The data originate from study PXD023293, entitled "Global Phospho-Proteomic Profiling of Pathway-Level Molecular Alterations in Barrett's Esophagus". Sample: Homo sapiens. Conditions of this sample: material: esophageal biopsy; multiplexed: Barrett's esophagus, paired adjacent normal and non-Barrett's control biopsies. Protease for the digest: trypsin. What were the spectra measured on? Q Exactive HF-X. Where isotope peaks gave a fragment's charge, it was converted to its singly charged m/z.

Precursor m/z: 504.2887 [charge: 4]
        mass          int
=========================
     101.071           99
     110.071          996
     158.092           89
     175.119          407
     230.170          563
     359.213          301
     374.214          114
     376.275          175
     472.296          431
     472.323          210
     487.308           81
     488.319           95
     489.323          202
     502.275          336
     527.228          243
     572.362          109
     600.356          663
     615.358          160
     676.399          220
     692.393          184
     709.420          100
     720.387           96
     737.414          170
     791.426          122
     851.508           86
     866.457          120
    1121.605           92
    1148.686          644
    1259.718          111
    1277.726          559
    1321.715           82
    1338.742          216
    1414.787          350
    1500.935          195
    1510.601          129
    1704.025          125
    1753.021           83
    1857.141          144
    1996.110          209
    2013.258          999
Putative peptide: (tmt)-ELQHEK(tmt)DTSSLLR
Probability correct: 99%
PTMs: a TMT 6/10/11-plex tag on the N-terminus and a TMT 6/10/11-plex tag on K6; Calculated monoisotopic mass: 2013.1260 Da; Precursor mass error: -0.2 ppm; Intensity explained: 63%; Backbone bonds with an ion: 9 of 12; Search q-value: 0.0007; Protein match: RUN and FYVE domain-containing protein 1 (RUFY1, Q96T51); Location: 564-576; Protein's organism: Homo sapiens; Neutral mass: 2013.126 Da
Annotated peaks:
ion	m/z
y1	175.12
y4	488.32
y6	676.40
y7	791.43
y8	1148.69
y9	1277.73
y10	1414.79
b1	359.21
b2	472.30
b3	600.36
b4	737.41
b5	866.46
b7	1338.74
y1-NH3	158.09
y9-H2O	1259.72
b7-NH3	1321.72
a3	572.36
a4	709.42
EK(tmt) internal	487.31
Q immonium	101.07
H immonium	110.07
cleaved tag	230.17